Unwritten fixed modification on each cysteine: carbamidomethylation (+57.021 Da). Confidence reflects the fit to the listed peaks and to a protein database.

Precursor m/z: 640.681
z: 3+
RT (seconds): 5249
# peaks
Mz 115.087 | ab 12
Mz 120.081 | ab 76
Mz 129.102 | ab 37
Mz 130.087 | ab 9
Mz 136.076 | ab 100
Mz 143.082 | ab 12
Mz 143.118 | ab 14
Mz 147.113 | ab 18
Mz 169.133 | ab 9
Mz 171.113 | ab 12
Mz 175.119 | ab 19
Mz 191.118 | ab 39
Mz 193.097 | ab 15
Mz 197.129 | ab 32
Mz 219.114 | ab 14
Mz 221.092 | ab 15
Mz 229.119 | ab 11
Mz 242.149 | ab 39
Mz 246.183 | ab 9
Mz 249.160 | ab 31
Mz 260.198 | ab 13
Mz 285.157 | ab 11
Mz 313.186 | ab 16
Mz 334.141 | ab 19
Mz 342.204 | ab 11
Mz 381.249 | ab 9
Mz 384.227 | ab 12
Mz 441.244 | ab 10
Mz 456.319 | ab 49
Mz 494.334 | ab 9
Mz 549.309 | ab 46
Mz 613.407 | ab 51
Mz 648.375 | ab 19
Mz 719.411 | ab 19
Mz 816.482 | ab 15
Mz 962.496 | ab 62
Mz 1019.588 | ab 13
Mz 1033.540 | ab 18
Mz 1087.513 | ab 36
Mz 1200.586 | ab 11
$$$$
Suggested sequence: AAVAALGLGYAGGEAVATMVK - confident, 99%
Calculated mass: 1919.0186 Da
Intensity explained: 50%
Bonds covered: 11 of 20
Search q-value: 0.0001
Protein match: Bifunctional aspartate aminotransferase and glutamate/aspartate-prephenate aminotransferase (PAT, E5LBC4)
Location: 351-371
Species: Solanum lycopersicum
Measured neutral mass: 1919.021 Da
Residues the ladder does not order: L6-Y10, G12-E14, A17-M19
Peak identities: 115.09 is a2; 129.10 is y1-H2O; 130.09 is y1-NH3; 136.08 is imm Y; 143.08 is b2; 143.12 is int AV-CO; 147.11 is y1; 171.11 is int AV; 193.10 is int GY-CO; 221.09 is int GY; 242.15 is b3; 246.18 is y2; 313.19 is b4; 384.23 is b5; 549.31 is y5; 648.38 is y6; 719.41 is y7; 962.50 is y10; 1033.54 is y11

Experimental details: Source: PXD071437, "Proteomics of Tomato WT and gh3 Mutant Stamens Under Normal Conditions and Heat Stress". Sampled organism(s): Solanum lycopersicum. Conditions of this sample: strain: Micro-Tom; material: stamens from 10 mm floral buds. Digest: trypsin. The mass spectrometer was Q Exactive.